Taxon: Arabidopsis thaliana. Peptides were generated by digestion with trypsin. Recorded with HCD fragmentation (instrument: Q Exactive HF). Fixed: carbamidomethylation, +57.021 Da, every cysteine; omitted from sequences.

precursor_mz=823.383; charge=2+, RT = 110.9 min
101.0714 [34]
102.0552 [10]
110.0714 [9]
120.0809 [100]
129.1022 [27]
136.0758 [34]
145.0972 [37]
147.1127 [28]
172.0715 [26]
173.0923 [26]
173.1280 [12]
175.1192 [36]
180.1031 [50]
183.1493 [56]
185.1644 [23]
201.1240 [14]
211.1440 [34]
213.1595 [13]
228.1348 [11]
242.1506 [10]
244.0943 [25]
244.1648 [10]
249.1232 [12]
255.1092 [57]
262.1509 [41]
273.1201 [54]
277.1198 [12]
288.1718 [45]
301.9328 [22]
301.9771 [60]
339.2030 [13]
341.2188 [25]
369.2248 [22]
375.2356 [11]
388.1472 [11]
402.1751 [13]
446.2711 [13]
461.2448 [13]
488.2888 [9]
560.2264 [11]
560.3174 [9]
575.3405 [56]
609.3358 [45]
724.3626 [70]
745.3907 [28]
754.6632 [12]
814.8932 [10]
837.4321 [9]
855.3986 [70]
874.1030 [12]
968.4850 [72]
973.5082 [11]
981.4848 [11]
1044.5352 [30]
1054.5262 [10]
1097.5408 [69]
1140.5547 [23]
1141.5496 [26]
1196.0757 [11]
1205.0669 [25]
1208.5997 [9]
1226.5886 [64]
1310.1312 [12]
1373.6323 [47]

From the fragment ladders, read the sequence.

With m/z 823.383 and charge 2+, the precursor has a neutral mass of 1644.751 Da.

y series from the C-terminal end, starting value H2O + H+ (19.018):
y1 175.1192: +156.1014 = R
y2 262.1509: +87.0317 = S
y3 375.2356: +113.0847 = L/I
y4 446.2711: +71.0355 = A
y5 609.3358: +163.0647 = Y
y6 724.3626: +115.0268 = D
y7 855.3986: +131.0360 = M
y8 968.4850: +113.0864 = L/I
y9 1097.5408: +129.0558 = E
y10 1226.5886: +129.0478 = E
Remaining mass between the last y ion and MH+: 419.17 = an unread stretch

For the b series, read from the N-terminus and start from a proton (1.007):
b2 172.0715: +171.0642 = perhaps G + N (order unknown)
b3 273.1201: +101.0486 = T

Between the cleavages of b 273.1201 and y 1226.5886, by the precursor mass: 147.06 = F

Putting the steps together: [171.0642]TFEELMDYALSR. This is not a full sequence. Each L may be isoleucine.

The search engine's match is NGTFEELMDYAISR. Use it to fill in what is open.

171.0642 Da is NG, whose residues add up to 171.064.
The peptide's calculated mass is 1644.745 Da.

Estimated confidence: 99%
Ions assigned: 102.0552 = immonium E; 120.0809 = immonium F; 136.0758 = immonium Y; 172.0715 = b2+; 173.1280 = internal IS-CO; 175.1192 = y1+; 201.1240 = internal IS; 249.1232 = internal TF; 255.1092 = b3-H2O+; 262.1509 = y2+; 273.1201 = b3+; 277.1198 = internal FE; 375.2356 = y3+; 402.1751 = b4-H2O+; 446.2711 = y4+; 609.3358 = y5+; 724.3626 = y6+; 855.3986 = y7+; 968.4850 = y8+; 1097.5408 = y9+; 1226.5886 = y10+; 1373.6323 = y11+
Probable co-eluting peptide: VLQFLAEVINANASR, charge 2, m/z 822.96; its peaks: 213.1595 = b2+; 341.2188 = b3+; 488.2888 = b4+; 745.3907 = y7+; 973.5082 = y9+